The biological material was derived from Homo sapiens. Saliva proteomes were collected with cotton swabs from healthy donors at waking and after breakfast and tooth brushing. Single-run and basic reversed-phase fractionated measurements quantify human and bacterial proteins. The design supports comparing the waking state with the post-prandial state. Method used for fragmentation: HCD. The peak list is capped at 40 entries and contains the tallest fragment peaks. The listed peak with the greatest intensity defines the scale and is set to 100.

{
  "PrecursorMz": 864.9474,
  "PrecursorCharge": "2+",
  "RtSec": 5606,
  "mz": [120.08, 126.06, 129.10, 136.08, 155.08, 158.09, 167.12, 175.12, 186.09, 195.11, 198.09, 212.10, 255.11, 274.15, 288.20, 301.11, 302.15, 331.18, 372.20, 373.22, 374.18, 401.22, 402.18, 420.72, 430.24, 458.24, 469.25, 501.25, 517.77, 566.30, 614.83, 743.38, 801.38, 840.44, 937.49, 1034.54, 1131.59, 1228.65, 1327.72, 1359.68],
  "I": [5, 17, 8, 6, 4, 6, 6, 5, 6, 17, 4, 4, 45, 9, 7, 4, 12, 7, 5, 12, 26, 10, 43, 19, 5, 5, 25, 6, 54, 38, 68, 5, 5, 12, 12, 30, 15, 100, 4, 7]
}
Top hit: (carb)-GPGFVPPPPPPPYGPGR
How sure: 0.99
Elemental formula: C83H117N21O20
Precursor error: +1.1 ppm
Source protein: Submaxillary gland androgen-regulated protein 3B (SMR3B, P02814)
Observed mass: 1727.880 Da
Order taken from the database: G1-P2, P11-G16
Assignments:
m/z 1228.65: y12
m/z 614.83: y12(2+)
m/z 517.77: y10(2+)
m/z 255.11: b3
m/z 402.18: b4
m/z 566.30: y11(2+)
m/z 1034.54: y10
m/z 374.18: a4
m/z 469.25: y9(2+)
m/z 420.72: y8(2+)
m/z 195.11: internal PP
m/z 1131.59: y11
m/z 937.49: y9
m/z 840.44: y8
m/z 302.15: internal PGF
m/z 401.22: internal PGFV
m/z 136.08: immonium Y
m/z 167.12: internal PP-CO
m/z 501.25: b5
m/z 158.09: y1-NH3
m/z 120.08: immonium F
m/z 743.38: y7
m/z 175.12: y1
m/z 198.09: b2
m/z 1327.72: y13
m/z 155.08: internal PG
m/z 212.10: internal GPG